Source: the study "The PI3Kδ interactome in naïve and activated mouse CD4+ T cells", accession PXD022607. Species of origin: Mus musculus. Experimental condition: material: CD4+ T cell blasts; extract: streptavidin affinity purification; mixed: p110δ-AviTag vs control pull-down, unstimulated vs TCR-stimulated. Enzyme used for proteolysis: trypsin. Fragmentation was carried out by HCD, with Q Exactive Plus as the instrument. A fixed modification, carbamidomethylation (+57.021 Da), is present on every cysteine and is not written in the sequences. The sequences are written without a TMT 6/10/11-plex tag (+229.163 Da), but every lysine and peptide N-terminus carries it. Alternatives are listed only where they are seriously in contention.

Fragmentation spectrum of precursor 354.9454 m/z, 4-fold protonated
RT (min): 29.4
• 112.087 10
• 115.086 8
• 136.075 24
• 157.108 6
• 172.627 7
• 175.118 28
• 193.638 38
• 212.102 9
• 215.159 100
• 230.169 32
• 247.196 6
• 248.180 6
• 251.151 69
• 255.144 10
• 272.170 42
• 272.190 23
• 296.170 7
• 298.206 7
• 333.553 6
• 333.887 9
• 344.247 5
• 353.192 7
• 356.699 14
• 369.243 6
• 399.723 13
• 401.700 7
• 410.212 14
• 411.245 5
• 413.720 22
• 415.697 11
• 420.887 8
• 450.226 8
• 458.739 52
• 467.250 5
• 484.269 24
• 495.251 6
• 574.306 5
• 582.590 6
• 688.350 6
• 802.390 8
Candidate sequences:
1. RDPNNYRPR [very high]
Elemental formula: C57[13C]4H98N21[15N]O17; Mass error: -4.2 ppm; Intensity explained: 67%; Cleavages seen: 8 of 8; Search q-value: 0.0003; Source protein: ATP-binding cassette sub-family E member 1 (Abce1, P61222); Taxon: Mus musculus; Measured neutral mass: 1415.752 Da; Residues whose order the peaks leave open: none
Fragment ions:
• 112.087 10 = immonium R-NH3
• 115.086 8 = ?
• 136.075 24 = immonium Y
• 157.108 6 = y1-H2O
• 172.627 7 = ?
• 175.118 28 = y1
• 193.638 38 = b1^2+
• 212.102 9 = int PN
• 215.159 100 = ?
• 230.169 32 = whole tag
• 247.196 6 = ?
• 248.180 6 = ?
• 251.151 69 = b2^2+
• 255.144 10 = y2-NH3
• 272.170 42 = y2
• 272.190 23 = ?
• 296.170 7 = y4^2+
• 298.206 7 = ?
• 333.553 6 = ?
• 333.887 9 = ?
• 344.247 5 = ?
• 353.192 7 = y5^2+
• 356.699 14 = b4^2+
• 369.243 6 = ?
• 399.723 13 = ?
• 401.700 7 = y6-NH3^2+
• 410.212 14 = y6^2+
• 411.245 5 = y3-NH3
• 413.720 22 = b5^2+
• 415.697 11 = ?
• 420.887 8 = ?
• 450.226 8 = y7-NH3^2+
• 458.739 52 = y7^2+
• 467.250 5 = ?
• 484.269 24 = b2-NH3
• 495.251 6 = b6^2+
• 574.306 5 = y4-NH3
• 582.590 6 = ?
• 688.350 6 = y5-NH3
• 802.390 8 = y6-NH3